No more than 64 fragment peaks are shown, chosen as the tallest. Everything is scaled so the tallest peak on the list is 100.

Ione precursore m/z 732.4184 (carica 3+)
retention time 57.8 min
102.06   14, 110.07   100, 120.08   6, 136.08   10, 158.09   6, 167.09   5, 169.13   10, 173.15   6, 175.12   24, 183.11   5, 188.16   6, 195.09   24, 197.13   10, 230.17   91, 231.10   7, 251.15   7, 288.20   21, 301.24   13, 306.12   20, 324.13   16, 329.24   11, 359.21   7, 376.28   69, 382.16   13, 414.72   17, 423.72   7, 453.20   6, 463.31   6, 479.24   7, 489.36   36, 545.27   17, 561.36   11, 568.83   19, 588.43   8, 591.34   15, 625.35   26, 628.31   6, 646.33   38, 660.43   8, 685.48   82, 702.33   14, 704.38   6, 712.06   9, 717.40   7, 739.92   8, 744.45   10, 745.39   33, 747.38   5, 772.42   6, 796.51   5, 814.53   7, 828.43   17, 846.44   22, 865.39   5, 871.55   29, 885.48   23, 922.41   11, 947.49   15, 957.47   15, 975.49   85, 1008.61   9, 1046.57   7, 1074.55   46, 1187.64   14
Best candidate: (+229.16)-EGETVTEVIHGEPVIK(+229.16)
Conf.: 0.99
Modified residues: a TMT 6/10/11-plex tag on the N-terminus and a TMT 6/10/11-plex tag on K16; Formula: C92[13C]8H165N21[15N]2O31; Calculated mass: 2194.2251 Da; Precursor mass error: +3.8 ppm; From protein: Periostin (Postn, Q62009); Residues: 718-733; Protein's organism: Mus musculus; Measured neutral mass: 2194.233 Da; Residues whose order the peaks leave open: G2-E3
Matched peaks:
ion	m/z
E immonium	102.06
H immonium	110.07
internal HG-CO	167.09
internal PV-CO	169.13
internal HG	195.09
internal PV	197.13
whole tag	230.17
internal ET	231.10
internal IH	251.15
internal HGE-H2O	306.12
internal HGE	324.13
b1	359.21
y1	376.28
y2	489.36
b3	545.27
y3	588.43
b4-H2O	628.31
b4	646.33
y4	685.48
a5	717.40
b5	745.39
y5-H2O	796.51
y5	814.53
b6-H2O	828.43
b6	846.44
y6	871.55
a7	947.49
b7-H2O	957.47
b7	975.49
y7	1008.61
b8	1074.55
b9	1187.64

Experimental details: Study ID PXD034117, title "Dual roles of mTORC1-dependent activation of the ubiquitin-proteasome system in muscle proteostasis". Organism of origin: Mus musculus. Recorded for this sample: material: skeletal muscle. Protein cleavage by trypsin. Source instrument: Q Exactive HF.